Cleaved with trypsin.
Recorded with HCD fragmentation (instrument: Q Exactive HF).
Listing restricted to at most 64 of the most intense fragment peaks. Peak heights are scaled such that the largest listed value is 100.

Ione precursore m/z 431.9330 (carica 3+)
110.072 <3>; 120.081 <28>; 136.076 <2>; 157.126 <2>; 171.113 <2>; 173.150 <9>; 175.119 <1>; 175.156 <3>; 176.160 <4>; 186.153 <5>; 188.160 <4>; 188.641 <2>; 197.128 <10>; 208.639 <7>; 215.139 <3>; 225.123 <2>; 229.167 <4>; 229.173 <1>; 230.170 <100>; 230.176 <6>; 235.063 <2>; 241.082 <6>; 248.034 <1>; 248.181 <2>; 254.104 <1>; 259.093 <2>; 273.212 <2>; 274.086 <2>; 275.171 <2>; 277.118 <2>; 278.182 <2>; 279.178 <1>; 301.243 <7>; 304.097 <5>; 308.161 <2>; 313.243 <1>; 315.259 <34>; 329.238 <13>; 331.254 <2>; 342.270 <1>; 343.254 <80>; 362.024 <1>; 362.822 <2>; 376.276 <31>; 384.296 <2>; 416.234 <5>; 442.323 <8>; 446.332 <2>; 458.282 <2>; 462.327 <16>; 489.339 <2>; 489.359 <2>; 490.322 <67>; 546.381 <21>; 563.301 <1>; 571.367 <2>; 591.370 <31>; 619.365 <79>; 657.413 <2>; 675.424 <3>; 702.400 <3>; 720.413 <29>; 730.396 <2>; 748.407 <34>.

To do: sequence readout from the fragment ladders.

For the precursor at m/z 431.9330 in charge state 3+, the neutral mass is 1292.777 Da.

Reading the y ions from the C-terminus, with water plus a proton (19.018) as the start:
y1 376.276: +357.258 = K(+229.16)
y3 546.381: +170.105 = perhaps A + V, or G + L/I (order unknown)
y4 675.424: +129.043 = E
Interval from the last y ion to the full peptide (MH+): 618.36 = a gap of unknown composition

In the b series, reading runs from the N-terminus and begins at a proton (1.007):
b1 343.254: +342.247 = L/I with the terminal +229.16
b2 490.322: +147.068 = F
b3 619.365: +129.043 = E
b4 748.407: +129.042 = E
MH+ - H2O - last b ion: 527.37 = a gap of unknown composition

These steps get as far as [TMT6plex]-LFEE[gap 170.105]K[TMT6plex], leaving the gaps open. L stands for leucine or isoleucine, which have the same mass.

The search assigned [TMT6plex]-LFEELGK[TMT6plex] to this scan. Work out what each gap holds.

170.105 Da is LG, whose residues add up to 170.106.
Its calculated mass is 1292.775 Da, and the precursor gives 1292.777.

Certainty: very likely, 90%
Peak assignments: 120.081 = imm F; 171.113 = internal-LG; 188.641 = y1^2+; 208.639 = y2-17^2+; 230.170 = tag ion; 241.082 = internal-EE-18; 259.093 = internal-EE; 277.118 = internal-FE; 315.259 = a1; 343.254 = b1; 376.276 = y1; 462.327 = a2; 490.322 = b2; 546.381 = y3; 591.370 = a3; 619.365 = b3; 657.413 = y4-18; 675.424 = y4; 720.413 = a4; 730.396 = b4-18; 748.407 = b4